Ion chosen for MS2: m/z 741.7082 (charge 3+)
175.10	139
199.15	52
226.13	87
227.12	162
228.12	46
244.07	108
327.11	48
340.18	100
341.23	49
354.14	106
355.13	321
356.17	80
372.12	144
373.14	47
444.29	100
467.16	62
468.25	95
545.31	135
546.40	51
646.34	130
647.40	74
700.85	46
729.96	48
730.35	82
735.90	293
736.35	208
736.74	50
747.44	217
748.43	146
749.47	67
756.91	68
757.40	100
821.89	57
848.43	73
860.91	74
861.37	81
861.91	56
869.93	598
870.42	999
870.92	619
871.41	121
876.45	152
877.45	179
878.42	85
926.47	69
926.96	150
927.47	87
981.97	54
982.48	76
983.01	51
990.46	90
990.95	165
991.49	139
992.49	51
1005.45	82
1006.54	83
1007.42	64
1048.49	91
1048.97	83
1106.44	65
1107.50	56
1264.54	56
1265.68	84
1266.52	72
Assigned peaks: -
Match: unidentified
Neutral mass: 2222.103 Da

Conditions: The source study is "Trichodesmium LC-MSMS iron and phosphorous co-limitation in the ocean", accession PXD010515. The sample originates from Trichodesmium erythraeum IMS101. Recorded for this sample: strain: IMS101. Cleavage enzyme: trypsin. Spectra were acquired on Orbitrap Fusion. MS2 resolution: low (0.5 m/z tolerance).